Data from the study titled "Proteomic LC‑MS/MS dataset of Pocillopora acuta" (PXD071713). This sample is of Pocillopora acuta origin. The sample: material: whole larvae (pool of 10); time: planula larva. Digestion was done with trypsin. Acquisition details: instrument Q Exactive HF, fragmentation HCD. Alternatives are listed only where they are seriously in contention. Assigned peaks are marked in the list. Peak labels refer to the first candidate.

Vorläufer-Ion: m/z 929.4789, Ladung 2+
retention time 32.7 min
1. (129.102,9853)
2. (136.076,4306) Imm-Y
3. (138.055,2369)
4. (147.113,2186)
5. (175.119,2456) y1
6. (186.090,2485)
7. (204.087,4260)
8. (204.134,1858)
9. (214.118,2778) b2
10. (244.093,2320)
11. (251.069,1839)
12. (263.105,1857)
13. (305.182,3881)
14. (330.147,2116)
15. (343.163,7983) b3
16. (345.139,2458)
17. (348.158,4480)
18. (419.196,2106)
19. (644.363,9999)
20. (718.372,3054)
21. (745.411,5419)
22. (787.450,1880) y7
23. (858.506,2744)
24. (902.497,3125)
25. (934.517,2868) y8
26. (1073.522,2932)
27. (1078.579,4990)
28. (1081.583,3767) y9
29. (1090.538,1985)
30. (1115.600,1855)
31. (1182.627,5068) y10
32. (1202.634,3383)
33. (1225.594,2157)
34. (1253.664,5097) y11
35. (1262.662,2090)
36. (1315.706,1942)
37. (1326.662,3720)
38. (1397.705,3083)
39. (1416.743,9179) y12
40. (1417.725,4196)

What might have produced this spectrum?
VNEVYATFFTSKQPAR
Estimated probability: 99%

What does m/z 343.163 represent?
m/z 343.163 is labelled b3, which refers to the first 3 residues (VNE), charge 1+.

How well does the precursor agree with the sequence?
The theoretical m/z is 929.4783, which gives an error of +0.6 ppm.

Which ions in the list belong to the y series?
y1, y7, y8, y9, y10, y11 and y12.

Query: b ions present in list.
b2 and b3.